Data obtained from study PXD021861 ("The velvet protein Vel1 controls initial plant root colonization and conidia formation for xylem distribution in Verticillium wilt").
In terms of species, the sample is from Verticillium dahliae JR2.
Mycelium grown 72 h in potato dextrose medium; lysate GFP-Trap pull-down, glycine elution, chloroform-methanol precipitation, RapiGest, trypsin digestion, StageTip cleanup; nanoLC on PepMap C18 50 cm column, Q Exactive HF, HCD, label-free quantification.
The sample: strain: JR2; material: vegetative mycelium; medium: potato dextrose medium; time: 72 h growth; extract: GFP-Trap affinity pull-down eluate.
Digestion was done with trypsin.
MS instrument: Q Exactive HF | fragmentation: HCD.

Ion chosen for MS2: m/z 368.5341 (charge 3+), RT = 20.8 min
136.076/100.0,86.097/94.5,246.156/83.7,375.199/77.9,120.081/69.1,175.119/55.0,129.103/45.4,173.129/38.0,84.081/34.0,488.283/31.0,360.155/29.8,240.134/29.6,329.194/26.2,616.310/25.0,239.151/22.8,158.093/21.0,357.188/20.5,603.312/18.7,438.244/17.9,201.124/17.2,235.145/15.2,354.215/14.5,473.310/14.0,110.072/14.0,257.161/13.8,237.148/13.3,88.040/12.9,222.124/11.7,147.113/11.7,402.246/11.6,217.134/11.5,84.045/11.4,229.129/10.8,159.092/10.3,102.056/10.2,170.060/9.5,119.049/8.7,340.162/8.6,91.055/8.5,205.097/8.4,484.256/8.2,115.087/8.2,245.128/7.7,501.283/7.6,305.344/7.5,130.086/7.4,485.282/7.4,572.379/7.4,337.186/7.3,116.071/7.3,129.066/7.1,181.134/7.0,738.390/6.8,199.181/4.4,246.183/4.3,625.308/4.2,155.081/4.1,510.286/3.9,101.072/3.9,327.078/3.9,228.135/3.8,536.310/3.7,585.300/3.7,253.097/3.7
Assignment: KQPFDLEAR (confident, 99%)
Modified residues: none; Formula: C49H78N14O15; Calculated monoisotopic mass: 1102.5771 Da; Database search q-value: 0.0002; Neutral mass: 1102.580 Da; Residues the ladder does not order: K1-Q2
Fragment annotation: 84.045: imm E-18 | 84.081: imm K-17 | 86.097: imm L/I | 88.040: imm D | 101.072: imm Q | 102.056: imm E | 120.081: imm F | 158.093: y1-17 | 175.119: y1 | 217.134: int PF-28 | 229.129: y2-17 | 239.151: b2-18 | 240.134: b2-17 | 245.128: int PF | 246.156: y2 | 257.161: b2 | 337.186: b3-17 | 354.215: b3 | 357.188: y3-18 | 360.155: int PFD | 375.199: y3 | 484.256: b4-17 | 488.283: y4 | 501.283: b4 | 585.300: y5-18 | 603.312: y5 | 616.310: b5